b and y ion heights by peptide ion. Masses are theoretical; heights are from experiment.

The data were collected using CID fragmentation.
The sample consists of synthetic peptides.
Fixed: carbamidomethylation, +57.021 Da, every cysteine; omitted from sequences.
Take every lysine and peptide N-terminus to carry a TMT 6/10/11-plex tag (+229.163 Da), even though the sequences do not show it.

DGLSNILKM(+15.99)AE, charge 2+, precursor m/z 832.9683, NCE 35
{650.4055, 100} [b8++] {345.1971, 40} [b1] {716.3776, 40} [b5] {723.9232, 40} [b9++] {759.4417, 40} [b10++] {942.5458, 40} [b7] {515.3027, 20} [b3] {1320.7395, 20} [y10]

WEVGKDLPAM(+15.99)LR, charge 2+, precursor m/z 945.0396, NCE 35
{1173.6669, 100} [b6] {716.4124, 59} [y6] {1286.7509, 11} [b7] {545.2921, 8} [b2] {603.3283, 6} [y5] {644.3605, 5} [b3] {672.8972, 5} [y10++] {1245.7186, 5} [y9]
{1058.6399, 4} [b5] {1344.7871, 4} [y10] {1714.9602, 4} [b11] {416.2495, 3} [b1] {701.3820, 3} [b4] {831.4393, 3} [y7] {587.3370, 2} [b6++] {737.4185, 2} [y11++]
{857.9838, 2} [b11++] {1188.6971, 2} [y8] {1473.8297, 2} [y11] {727.9240, 1} [b9++] {1601.8762, 1} [b10]

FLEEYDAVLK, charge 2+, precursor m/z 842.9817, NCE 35
{659.4653, 100} [y4] {1026.4982, 95} [b6] {748.4079, 39} [b4] {1196.6036, 36} [b8] {489.3598, 34} [y2] {619.3653, 32} [b3] {376.2757, 31} [y1] {937.5556, 29} [y6]
{1309.6877, 26} [b9] {377.2386, 25} [b1] {1097.5353, 23} [b7] {490.3227, 22} [b2] {1066.5981, 21} [y7] {774.4922, 19} [y5] {1195.6407, 18} [y8] {1308.7249, 17} [y9]
{911.4712, 14} [b5] {588.4282, 13} [y3]

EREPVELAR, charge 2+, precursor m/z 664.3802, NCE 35
{969.5203, 100} [b6] {359.2128, 76} [b1] {485.2638, 76} [b6++] {684.4039, 75} [y6] {1153.6415, 74} [b8] {577.3243, 46} [b8++] {644.3565, 45} [b3] {813.4465, 34} [y7]
{515.3139, 24} [b2] {541.8058, 20} [b7++] {587.3511, 18} [y5] {1082.6044, 12} [b7] {840.4777, 10} [b5] {342.7056, 6} [y6++] {246.1561, 5} [y2] {488.2827, 5} [y4]
{407.2269, 4} [y7++] {420.7425, 4} [b5++]

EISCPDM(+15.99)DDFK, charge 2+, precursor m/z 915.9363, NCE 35
{523.3442, 100} [y2] {931.4393, 57} [b6] {638.3711, 50} [y3] {1308.5286, 47} [b9] {719.3596, 36} [b4] {1112.5132, 27} [y7] {1193.5016, 25} [b8] {359.2128, 23} [b1]
{472.2969, 22} [b2] {900.4334, 22} [y5] {559.3289, 18} [b3] {1359.5758, 15} [y9] {376.2757, 10} [y1] {1472.6599, 8} [y10] {1272.5438, 6} [y8] {753.3980, 5} [y4]
{1455.5969, 5} [b10] {636.7755, 4} [y8++] {736.8336, 3} [y10++] {1015.4604, 3} [y6] {556.7602, 2} [y7++] {816.4123, 2} [b5] {1078.4746, 2} [b7]

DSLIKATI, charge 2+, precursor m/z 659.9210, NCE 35
{594.3737, 100} [b7++] {543.8498, 96} [b6++] {508.3312, 86} [b5++] {545.3132, 52} [b3] {974.6448, 52} [y7] {345.1971, 34} [b1] {774.5287, 31} [y5] {887.6127, 17} [y6]
{432.2292, 16} [b2] {1015.6552, 3} [b5] {1086.6923, 1} [b6]

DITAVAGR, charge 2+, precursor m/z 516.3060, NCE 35
{729.4344, 100} [b5] {630.3660, 95} [b4] {687.4148, 92} [y7] {345.1971, 83} [b1] {800.4716, 60} [b6] {574.3307, 47} [y6] {857.4930, 39} [b7] {458.2812, 27} [b2]
{559.3289, 20} [b3] {175.1190, 19} [y1] {473.2831, 17} [y5] {402.2459, 12} [y4] {303.1775, 9} [y3] {232.1404, 4} [y2] {344.2110, 4} [y7++]

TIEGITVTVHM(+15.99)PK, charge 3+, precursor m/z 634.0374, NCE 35
{473.3285, 100} [y2] {714.3919, 88} [b11++] {640.8742, 35} [b10++] {620.3639, 24} [y3] {757.4228, 21} [y4] {379.2151, 18} [y4++] {743.4501, 15} [b5] {1143.6823, 12} [b9]
{376.2757, 9} [y1] {844.4977, 9} [b6] {1044.6139, 9} [b8] {479.2731, 6} [y6++] {943.5662, 6} [b7] {428.7492, 3} [y5++] {573.3445, 3} [b3]

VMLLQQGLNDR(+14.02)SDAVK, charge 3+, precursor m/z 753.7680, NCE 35
{857.4614, 100} [b13++] {966.0327, 73} [y15++] {546.3813, 67} [y3] {459.7821, 41} [y6++] {573.3632, 33} [b3] {460.2791, 32} [b2] {843.9705, 32} [y13++] {942.5644, 29} [b6]
{686.4473, 28} [b4] {900.5125, 28} [y14++] {376.2757, 26} [y1] {814.5058, 17} [b5] {892.9800, 16} [b14++] {1341.7397, 16} [b10] {329.2386, 15} [b1] {574.3171, 12} [y8++]
{659.3698, 12} [y10++] {723.3991, 12} [y11++] {787.4284, 12} [y12++] {748.4402, 11} [y5] {661.4082, 10} [y4] {475.3441, 9} [y2] {999.5859, 7} [b7] {1112.6699, 6} [b8]
{630.8591, 5} [y9++] {918.5570, 4} [y6] {517.2956, 3} [y7++] {799.9479, 3} [b12++] {1226.7129, 3} [b9] {1317.7324, 3} [y10] {331.2077, 2} [y4++] {1033.5840, 2} [y7]
{273.6943, 1} [y3++] {1147.6268, 1} [y8]

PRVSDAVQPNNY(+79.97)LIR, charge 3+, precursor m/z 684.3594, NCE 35
{541.8114, 100} [b8++] {969.4554, 86} [y7] {392.7294, 56} [b5++] {485.2313, 55} [y7++] {477.7821, 37} [b7++] {1082.6156, 33} [b8] {954.5570, 29} [b7] {428.2479, 16} [b6++]
{855.4886, 15} [b6] {644.3167, 12} [y4] {872.4026, 10} [y6] {758.3597, 9} [y5] {882.4376, 9} [b13++] {1267.6195, 9} [y10] {647.3593, 7} [b10++] {784.4515, 7} [b5]
{938.9796, 7} [b14++] {825.8956, 6} [b12++] {669.4245, 5} [b4] {401.2871, 4} [y3] {704.3807, 4} [b11++] {288.2030, 3} [y2] {436.7049, 3} [y6++] {590.3378, 3} [b9++]
{634.3134, 3} [y10++] {335.2159, 2} [b4++] {483.3241, 2} [b2] {582.3925, 2} [b3] {598.7948, 2} [y9++] {242.1657, 1} [b2++] {549.2606, 1} [y8++] {862.9276, 1} [y14++]
{1196.5824, 1} [y9]

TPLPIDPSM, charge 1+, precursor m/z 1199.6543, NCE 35
{866.5185, 100} [b6] {541.3547, 11} [b3] {869.4437, 10} [y8] {659.3069, 7} [y6] {751.4915, 7} [b5] {1050.6033, 2} [b8]